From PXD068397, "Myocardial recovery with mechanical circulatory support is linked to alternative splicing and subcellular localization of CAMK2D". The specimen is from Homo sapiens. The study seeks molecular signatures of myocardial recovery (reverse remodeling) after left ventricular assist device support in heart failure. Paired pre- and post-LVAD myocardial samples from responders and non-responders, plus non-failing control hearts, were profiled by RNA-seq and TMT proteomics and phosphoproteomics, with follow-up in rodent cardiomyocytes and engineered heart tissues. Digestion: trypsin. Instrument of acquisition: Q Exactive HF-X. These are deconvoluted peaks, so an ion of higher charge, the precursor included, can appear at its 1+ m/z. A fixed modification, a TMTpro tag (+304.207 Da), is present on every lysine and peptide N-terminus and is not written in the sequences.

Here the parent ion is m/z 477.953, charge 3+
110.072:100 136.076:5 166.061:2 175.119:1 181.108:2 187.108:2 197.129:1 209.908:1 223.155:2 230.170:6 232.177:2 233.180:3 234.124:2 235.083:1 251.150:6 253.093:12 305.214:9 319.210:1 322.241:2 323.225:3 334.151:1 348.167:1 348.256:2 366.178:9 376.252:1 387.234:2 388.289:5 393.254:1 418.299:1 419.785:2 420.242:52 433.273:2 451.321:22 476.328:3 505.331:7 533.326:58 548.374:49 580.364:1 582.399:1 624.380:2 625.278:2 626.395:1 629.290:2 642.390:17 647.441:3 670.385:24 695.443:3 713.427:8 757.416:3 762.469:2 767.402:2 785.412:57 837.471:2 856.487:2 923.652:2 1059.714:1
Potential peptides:
- DLHDVPK: firm, 98%
PTMs: only the fixed ones
Elemental formula: C52[13C]14H108N12[15N]4O18
Share of listed intensity explained: 84%
Cleavages seen: 6 of 6
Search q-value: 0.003
Source protein: Protein arginine methyltransferase NDUFAF7, mitochondrial (NDUFAF7, Q7L592)
Residues: 201-207
Protein's organism: Homo sapiens
Neutral mass: 1430.837 Da
Stretches of unproven order: none
Peak labels:
mz,ion
451.321,y_1 +K
548.374,y_2 +P
647.441,y_3 +V
762.469,y_4 +D
420.242,b_1 +D
533.326,b_2 +L
670.385,b_3 +H
785.412,b_4 +D
767.402,b_4-H2O
505.331,a_2
642.390,a_3
757.416,a_4
197.129,int VP
223.155,int LH-CO
251.150,int LH
253.093,int HD
366.178,int LHD
110.072,H immonium
305.214,whole tag